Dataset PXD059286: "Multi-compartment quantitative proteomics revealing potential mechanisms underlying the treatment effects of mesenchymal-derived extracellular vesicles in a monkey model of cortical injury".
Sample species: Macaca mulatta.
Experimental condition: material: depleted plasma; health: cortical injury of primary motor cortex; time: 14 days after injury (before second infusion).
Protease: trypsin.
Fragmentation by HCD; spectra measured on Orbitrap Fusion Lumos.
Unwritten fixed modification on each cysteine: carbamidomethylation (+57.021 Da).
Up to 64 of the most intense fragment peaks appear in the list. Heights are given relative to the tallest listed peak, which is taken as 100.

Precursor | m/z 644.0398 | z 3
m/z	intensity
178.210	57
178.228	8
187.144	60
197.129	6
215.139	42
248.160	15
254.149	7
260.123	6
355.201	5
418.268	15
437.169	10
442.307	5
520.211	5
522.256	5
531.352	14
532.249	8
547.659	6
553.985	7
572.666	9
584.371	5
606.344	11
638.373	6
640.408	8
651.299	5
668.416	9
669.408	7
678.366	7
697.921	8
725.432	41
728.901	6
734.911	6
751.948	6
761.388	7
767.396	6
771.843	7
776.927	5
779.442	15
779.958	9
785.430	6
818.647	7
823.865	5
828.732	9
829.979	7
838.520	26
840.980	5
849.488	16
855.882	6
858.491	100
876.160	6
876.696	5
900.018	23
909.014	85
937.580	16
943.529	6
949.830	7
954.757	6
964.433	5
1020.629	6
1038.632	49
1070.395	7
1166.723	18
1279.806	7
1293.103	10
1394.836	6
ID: ITGTYDLKTVLGHLGITK, probability 0.99
Modified residues: none; Chemical formula: C88H148N22O26; Calculated mass: 1929.0935 Da; Mass error: +2.1 ppm; Matched intensity: 73%; Bonds covered: 16 of 17; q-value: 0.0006; Measured neutral mass: 1929.098 Da; Cleavage: one end was not made by the enzyme; Order not fixed by the main ion series: T17-K18
Ions assigned: [(187.144, "a_2"), (197.129, "b_2-H2O"), (215.139, "b_2"), (248.160, "y_2"), (254.149, "b_3-H2O"), (260.123, "internal TGT"), (355.201, "b_4-H2O"), (418.268, "y_4"), (437.169, "internal GTYD"), (531.352, "y_5"), (572.666, "y_16+++"), (606.344, "y_17+++"), (638.373, "parent-NH3+++"), (640.408, "y_12++"), (651.299, "b_6"), (668.416, "y_6"), (697.921, "y_13++"), (725.432, "y_7"), (776.927, "b_15-NH3++"), (779.442, "y_14++"), (785.430, "b_15++"), (829.979, "y_15++"), (838.520, "y_8"), (849.488, "y_16-H2O++"), (858.491, "y_16++"), (900.018, "y_17-H2O++"), (909.014, "y_17++"), (937.580, "y_9"), (1020.629, "y_10-H2O"), (1038.632, "y_10"), (1166.723, "y_11"), (1279.806, "y_12"), (1394.836, "y_13")]